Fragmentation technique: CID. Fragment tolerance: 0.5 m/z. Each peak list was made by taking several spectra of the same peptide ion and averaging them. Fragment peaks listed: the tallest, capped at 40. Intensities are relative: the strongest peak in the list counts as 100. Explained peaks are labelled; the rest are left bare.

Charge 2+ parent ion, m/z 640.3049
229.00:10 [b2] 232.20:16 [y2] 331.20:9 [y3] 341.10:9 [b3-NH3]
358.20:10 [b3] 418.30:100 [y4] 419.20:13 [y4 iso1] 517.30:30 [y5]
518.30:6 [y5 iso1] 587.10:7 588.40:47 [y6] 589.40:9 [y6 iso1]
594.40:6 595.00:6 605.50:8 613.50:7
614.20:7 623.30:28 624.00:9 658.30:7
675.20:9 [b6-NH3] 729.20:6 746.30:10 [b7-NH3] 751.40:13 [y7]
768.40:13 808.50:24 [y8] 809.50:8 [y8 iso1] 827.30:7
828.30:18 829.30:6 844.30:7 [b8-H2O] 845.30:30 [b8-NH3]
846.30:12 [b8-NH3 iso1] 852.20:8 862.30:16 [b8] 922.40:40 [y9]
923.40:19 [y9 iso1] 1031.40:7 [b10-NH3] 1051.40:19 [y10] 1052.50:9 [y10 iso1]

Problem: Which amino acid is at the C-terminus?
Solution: Arginine, R.

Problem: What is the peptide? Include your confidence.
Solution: NNENGYAVSVGR - 0.99

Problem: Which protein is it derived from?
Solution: Aspartate-semialdehyde dehydrogenase (hom2, P78780), residues 307 to 318.

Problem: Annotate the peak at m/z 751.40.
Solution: Ion y7 is the peak at m/z 751.40: the last 7 residues (YAVSVGR), charge 1+.